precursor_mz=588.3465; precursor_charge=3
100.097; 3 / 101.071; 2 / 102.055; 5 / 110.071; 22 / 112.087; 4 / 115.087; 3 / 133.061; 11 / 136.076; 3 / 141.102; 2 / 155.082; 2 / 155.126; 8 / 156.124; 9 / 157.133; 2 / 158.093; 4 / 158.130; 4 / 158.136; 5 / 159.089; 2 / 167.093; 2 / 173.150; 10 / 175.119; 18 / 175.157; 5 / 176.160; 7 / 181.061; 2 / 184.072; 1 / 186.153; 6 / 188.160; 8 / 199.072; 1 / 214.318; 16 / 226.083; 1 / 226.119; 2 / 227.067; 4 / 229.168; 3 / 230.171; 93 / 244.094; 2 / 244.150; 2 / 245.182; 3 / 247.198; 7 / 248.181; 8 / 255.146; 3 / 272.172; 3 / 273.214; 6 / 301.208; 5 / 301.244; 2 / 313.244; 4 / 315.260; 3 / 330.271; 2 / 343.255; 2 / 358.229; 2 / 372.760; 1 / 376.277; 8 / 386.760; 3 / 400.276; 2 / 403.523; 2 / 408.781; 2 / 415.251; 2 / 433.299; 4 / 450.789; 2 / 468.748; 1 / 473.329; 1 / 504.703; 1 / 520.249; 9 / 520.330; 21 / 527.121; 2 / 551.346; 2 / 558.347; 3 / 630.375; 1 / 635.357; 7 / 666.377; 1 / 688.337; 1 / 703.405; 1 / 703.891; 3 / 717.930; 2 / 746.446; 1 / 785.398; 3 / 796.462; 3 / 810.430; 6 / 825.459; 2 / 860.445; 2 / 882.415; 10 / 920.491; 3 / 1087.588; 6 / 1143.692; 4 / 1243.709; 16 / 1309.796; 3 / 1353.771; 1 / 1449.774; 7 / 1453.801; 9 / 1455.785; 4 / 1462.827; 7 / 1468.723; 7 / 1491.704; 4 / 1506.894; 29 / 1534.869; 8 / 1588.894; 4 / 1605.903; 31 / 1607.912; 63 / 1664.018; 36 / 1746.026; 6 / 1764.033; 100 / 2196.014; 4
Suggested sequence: [TMT6plex]-AGGK[TMT6plex]AGK[Succinyl]DSGK[TMT6plex]
Confidence: 40%
Assignments: 230.17 (intact tag); 273.21 (a1); 301.21 (b1); 358.23 (b2); 376.28 (y1); 386.76 (b4^2); 415.25 (b3); 433.30 (y2); 450.79 (b6^2); 520.33 (y3); 635.36 (y4); 666.38 (y8-NH3^2); 703.41 (y9^2); 920.49 (y6); 1243.71 (b8); 1462.83 (y10)

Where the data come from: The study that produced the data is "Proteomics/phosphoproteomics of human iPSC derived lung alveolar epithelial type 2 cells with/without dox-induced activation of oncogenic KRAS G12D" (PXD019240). The sample material stems from Homo sapiens. The sample: strain: iPSC line with NKX2-1 GFP and SFTPC tdTomato reporters; material: iPSC-derived alveolar epithelial type 2 cells; genotype: doxycycline-inducible KRAS G12D in AAVS1; extract: whole proteome; tmt mix: doxycycline vs vehicle. Digestion: trypsin. The mass spectrometer used for acquisition was Q Exactive HF-X. Fragments with a clear isotope pattern were recalculated as singly charged ions.